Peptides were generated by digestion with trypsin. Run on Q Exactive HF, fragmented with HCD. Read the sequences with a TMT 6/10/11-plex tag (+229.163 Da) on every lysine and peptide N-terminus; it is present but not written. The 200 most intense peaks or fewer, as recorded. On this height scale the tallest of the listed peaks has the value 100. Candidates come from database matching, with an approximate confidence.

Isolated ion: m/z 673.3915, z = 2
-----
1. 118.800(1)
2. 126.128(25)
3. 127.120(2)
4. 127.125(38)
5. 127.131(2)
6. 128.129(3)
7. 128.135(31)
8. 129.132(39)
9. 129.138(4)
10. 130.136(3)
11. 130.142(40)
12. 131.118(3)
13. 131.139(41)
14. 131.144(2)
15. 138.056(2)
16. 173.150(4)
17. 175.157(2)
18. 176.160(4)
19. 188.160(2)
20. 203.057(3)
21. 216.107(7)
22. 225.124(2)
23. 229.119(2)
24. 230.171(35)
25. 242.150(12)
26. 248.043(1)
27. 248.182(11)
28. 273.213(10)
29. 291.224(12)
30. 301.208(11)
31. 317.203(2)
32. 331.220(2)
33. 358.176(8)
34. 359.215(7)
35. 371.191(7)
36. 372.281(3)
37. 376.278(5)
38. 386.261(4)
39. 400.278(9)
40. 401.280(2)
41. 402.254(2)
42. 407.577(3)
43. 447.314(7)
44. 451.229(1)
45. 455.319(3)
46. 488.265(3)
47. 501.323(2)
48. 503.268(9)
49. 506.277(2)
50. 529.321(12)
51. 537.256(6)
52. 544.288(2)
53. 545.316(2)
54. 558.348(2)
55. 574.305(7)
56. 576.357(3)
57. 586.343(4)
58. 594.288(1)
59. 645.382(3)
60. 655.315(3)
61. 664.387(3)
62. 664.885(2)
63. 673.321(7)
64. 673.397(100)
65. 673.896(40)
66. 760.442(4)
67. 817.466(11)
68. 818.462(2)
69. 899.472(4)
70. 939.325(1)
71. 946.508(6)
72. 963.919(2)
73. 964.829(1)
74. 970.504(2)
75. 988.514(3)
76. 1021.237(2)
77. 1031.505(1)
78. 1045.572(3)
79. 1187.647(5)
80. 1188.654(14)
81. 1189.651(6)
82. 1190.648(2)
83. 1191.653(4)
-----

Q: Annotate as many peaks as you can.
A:
mz,ion
376.278,y1 +K
447.314,y2 +A
576.357,y3 +E
760.442,y5 +PS
817.466,y6 +G
946.508,y7 +E
1045.572,y8 +V
301.208,b1 +A
400.278,b2 +V
529.321,b3 +E
586.343,b4 +G
899.472,b7 +PSE
970.504,b8 +A
558.348,y3-H2O
645.382,y4-H2O
273.213,a1
372.281,a2
501.323,a3
664.387,prec-H2O 2+
673.397,prec 2+
230.171,whole tag
126.128,tag reporter
127.120,tag reporter
127.125,tag reporter
127.131,tag reporter
128.129,tag reporter
128.135,tag reporter
129.132,tag reporter
129.138,tag reporter
130.136,tag reporter
130.142,tag reporter
131.139,tag reporter
131.144,tag reporter
401.280,b2 isotope
664.885,prec-H2O 2+ isotope
673.896,prec 2+ isotope
818.462,y6 isotope

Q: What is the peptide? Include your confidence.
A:
  AVEGPSEAK 99%

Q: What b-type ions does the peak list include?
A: b1, b2, b3, b4, b7 and b8.

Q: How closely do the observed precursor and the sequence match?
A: Theory gives m/z 673.3900; the error is then +2.2 ppm.